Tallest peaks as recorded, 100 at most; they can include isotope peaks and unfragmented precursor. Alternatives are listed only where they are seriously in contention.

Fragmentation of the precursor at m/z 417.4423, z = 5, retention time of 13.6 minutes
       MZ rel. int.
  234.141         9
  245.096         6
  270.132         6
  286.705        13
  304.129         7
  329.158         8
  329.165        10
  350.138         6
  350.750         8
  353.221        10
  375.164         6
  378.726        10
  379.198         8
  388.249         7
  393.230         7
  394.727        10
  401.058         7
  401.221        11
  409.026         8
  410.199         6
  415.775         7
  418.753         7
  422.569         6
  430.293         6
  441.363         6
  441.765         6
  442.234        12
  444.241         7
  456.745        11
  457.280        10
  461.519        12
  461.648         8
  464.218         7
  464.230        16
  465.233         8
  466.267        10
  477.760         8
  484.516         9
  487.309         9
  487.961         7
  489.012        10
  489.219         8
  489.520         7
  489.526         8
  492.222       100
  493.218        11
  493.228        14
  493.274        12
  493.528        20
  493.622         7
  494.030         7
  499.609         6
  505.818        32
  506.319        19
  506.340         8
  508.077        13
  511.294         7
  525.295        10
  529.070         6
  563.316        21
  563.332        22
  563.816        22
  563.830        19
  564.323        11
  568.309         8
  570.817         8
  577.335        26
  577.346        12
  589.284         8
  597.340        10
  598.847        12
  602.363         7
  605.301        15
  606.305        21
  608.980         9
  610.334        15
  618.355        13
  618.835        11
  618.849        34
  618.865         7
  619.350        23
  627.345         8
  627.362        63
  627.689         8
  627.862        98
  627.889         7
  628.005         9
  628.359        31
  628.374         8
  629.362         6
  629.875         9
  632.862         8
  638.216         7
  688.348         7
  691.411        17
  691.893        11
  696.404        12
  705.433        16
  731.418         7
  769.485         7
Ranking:
1. LGRDYPKGADYFKRRLK 0.90
Modifications: none; Elemental formula: C95H151N29O24; Monoisotopic mass: 2082.1487 Da; Explained intensity: 35%; Cleavages seen: 9 of 16; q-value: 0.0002; From protein: Electron transfer flavoprotein regulatory factor 1 (Etfrf1, Q91V16); Residues the ladder does not order: L1-D4, Y11-F12, R14-K17
Assigned peaks: y4++ 286.705; int(GRD) 329.158; int(ADY) 350.138; y5++ 350.750; y6-NH3++ 415.775; b4 442.234; b8++ 444.241; int(GRDY) 492.222; int(GRDY) isotope 493.228; y12+++ 493.622; y7++ 505.818; y7++ isotope 506.319; y8++ 563.332; y8++ isotope 563.830; y9++ 598.847; b5 605.301; y10-H2O++ 618.355; y10-NH3++ 618.849; y10-NH3++ isotope 619.350; y10++ 627.362; y11++ 691.411; y12-NH3++ 731.418

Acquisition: organism=Mus musculus. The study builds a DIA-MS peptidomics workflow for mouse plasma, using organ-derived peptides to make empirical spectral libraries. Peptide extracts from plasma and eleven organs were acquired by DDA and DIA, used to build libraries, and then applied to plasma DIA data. The sample: material: liver; extract: endogenous peptide extract. Take into account that no protease digestion was applied to these peptides. Measurements were performed with timsTOF HT as the instrument.